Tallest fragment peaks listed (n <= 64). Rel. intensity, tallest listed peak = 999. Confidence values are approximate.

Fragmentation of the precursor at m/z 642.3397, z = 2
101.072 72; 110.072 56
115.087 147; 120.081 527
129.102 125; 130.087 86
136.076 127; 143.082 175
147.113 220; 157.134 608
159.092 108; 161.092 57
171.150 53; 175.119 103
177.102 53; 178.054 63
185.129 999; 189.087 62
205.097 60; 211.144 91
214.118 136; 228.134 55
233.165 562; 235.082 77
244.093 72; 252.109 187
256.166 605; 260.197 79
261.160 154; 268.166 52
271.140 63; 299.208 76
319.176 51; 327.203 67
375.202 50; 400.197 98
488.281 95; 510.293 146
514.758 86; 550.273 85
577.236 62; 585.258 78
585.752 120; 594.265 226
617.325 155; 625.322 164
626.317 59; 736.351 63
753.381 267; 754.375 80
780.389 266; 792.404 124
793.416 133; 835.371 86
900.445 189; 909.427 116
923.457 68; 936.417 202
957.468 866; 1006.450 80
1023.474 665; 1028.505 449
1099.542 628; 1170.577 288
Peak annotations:
147.113  y1 +K
260.197  y2 +I
510.293  y4 +SY
625.322  y5 +D
753.381  y6 +Q
900.445  y7 +F
957.468  y8 +G
1028.505  y9 +A
514.758  y9^2+
1099.542  y10 +A
550.273  y10^2+
1170.577  y11 +A
185.129  b2 +IA
256.166  b3 +A
327.203  b4 +A
129.102  y1-H2O
130.087  y1-NH3
736.351  y6-NH3
157.134  a2
299.208  a4
115.087  AA-CO internal
143.082  AA internal
177.102  GF-CO internal
205.097  GF internal
214.118  AAA internal
244.093  QD internal
271.140  AAAG internal
101.072  immonium Q
120.081  immonium F
136.076  immonium Y
Best hit: IAAAGFQDSYIK
Estimated confidence: good
Modified residues: none
Share of listed intensity explained: 63%
Cleavages seen: 10 of 11
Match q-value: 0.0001
Protein match: SAGA complex/transcription factor TFIID complex subunit TAF5 (TAF5, P38129)
Residues: 480-491
Organism: Saccharomyces cerevisiae
Stretches of unproven order: S9-Y10

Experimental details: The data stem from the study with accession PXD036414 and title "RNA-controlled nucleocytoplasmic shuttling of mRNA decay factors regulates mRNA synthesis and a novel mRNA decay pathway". organism=Saccharomyces cerevisiae. Sample details: treatment: anti-FLAG pull-down (bait Xrn1-FLAG); extract: SDS-PAGE in-gel tryptic digest. Digestion enzyme: trypsin. Precursors were fragmented using HCD; instrument: Q Exactive.